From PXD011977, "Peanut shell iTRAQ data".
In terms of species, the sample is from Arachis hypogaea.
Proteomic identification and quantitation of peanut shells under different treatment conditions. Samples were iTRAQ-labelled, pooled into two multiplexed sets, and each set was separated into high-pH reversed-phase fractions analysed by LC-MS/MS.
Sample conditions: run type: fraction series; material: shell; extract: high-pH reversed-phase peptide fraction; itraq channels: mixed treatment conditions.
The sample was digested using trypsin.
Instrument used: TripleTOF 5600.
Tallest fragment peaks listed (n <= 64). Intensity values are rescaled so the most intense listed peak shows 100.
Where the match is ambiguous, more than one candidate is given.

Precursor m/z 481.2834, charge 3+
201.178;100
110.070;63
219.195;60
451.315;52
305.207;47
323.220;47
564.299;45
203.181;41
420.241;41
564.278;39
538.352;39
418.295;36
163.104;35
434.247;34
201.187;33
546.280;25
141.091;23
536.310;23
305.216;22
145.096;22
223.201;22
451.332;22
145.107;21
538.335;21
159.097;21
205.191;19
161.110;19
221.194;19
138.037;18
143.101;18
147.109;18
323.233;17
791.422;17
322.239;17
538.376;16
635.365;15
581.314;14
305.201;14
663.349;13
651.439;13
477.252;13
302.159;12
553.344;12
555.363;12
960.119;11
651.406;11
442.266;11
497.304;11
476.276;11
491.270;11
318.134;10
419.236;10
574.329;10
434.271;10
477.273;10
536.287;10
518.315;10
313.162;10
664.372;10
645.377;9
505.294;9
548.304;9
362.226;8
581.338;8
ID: (+304.21)-DGSVQLSK(+304.21) 99%
Calculated monoisotopic mass: 1440.8398 Da | Share of listed intensity explained: 19% | Bond coverage: 7 of 7 | Neutral mass: 1440.828 Da | Residues the ladder does not order: none
Fragment ions: 420.241 (b_1) | 451.315 (y_1) | 477.252 (b_2) | 538.352 (y_2) | 546.280 (b_3-H2O) | 564.299 (b_3) | 635.365 (a_4) | 651.439 (y_3) | 663.349 (b_4) | 791.422 (b_5)